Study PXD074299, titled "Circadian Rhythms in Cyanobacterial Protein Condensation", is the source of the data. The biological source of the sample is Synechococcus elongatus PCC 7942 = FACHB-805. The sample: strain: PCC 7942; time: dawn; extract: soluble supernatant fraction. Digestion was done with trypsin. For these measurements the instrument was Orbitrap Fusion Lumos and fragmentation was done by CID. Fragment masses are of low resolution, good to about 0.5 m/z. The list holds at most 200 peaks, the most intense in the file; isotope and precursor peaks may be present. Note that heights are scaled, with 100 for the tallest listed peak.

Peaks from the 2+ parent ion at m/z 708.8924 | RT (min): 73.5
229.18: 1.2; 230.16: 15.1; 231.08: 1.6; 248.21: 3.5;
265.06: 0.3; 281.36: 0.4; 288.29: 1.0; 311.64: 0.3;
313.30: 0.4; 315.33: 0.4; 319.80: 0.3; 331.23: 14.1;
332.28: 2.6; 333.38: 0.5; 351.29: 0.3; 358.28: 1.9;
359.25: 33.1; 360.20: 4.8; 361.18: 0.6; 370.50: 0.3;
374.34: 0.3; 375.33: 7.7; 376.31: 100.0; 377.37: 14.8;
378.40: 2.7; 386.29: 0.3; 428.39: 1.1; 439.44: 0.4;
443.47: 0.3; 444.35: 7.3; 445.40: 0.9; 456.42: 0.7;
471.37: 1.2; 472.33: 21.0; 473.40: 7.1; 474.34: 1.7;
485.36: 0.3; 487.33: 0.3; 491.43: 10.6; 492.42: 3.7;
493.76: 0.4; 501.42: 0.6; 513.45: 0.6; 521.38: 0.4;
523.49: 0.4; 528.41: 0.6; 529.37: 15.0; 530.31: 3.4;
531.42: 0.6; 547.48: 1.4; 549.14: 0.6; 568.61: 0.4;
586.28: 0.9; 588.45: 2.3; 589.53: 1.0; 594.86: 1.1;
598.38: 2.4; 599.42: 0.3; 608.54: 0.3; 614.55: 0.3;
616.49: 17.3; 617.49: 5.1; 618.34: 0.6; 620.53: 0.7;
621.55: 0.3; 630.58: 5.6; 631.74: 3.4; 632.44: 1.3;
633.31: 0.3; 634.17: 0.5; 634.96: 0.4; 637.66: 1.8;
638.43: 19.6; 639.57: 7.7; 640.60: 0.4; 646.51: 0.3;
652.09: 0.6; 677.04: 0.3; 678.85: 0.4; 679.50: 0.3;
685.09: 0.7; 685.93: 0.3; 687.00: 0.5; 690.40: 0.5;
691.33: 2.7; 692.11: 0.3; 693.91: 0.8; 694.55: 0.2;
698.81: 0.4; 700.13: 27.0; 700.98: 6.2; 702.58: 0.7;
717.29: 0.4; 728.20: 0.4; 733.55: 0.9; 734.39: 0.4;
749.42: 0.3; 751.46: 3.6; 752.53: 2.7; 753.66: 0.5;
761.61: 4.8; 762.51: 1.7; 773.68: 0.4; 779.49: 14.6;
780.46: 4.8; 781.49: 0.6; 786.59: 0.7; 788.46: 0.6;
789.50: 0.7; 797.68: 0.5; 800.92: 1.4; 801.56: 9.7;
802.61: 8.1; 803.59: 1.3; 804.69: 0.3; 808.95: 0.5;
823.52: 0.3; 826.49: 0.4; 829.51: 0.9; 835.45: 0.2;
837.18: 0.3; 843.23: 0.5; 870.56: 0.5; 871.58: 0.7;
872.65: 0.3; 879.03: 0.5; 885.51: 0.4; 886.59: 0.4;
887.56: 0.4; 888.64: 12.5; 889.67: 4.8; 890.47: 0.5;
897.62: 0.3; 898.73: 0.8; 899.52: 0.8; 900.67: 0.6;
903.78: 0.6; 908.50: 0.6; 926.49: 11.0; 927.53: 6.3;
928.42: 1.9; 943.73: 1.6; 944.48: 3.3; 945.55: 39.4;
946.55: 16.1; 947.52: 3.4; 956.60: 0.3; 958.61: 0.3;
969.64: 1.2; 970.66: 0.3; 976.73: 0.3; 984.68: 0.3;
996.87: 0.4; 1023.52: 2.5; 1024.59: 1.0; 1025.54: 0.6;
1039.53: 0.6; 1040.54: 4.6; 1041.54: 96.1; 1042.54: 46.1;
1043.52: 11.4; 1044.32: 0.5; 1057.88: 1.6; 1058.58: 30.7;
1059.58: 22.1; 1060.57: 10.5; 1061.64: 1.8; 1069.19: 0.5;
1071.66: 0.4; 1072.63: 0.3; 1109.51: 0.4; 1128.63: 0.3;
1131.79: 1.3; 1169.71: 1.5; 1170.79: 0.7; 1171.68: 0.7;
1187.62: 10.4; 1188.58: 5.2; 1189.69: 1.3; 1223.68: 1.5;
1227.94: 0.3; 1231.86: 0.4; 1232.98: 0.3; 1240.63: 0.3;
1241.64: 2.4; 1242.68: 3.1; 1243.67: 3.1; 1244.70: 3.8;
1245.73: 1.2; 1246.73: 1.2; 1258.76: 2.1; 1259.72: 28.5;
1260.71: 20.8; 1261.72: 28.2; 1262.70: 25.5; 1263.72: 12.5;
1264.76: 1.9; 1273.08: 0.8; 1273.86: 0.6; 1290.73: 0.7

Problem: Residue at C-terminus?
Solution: Lysine (K).

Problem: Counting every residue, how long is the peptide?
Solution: 8 residues in total.

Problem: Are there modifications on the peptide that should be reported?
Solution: Yes, it carries a TMT 6/10/11-plex tag on the N-terminus and a TMT 6/10/11-plex tag on K8.

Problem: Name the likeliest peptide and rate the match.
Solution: (tmt)-ELGSYFDK(tmt) [confident]

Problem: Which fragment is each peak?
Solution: a1 = 331.23, b1 = 359.25, b1+i = 360.20, y1 = 376.31, y1+i = 377.37, a2 = 444.35, b2 = 472.33, y2 = 491.43, y2+i = 492.42, b3 = 529.37, b3+i = 530.31, a4 = 588.45, b4-H2O = 598.38, b4-H2O+i = 599.42, b4 = 616.49, b4+i = 617.49, y3 = 638.43, y3+i = 639.57, parent-H2O^2 = 700.13, a5 = 751.46, b5 = 779.49, b5+i = 780.46, y4 = 801.56, y5 = 888.64, y5+i = 889.67, b6 = 926.49, y6 = 945.55, y6+i = 946.55, b7-H2O = 1023.52, b7-H2O+i = 1024.59, y7-H2O = 1040.54, b7 = 1041.54, b7+i = 1042.54, y7 = 1058.58, y7+i = 1059.58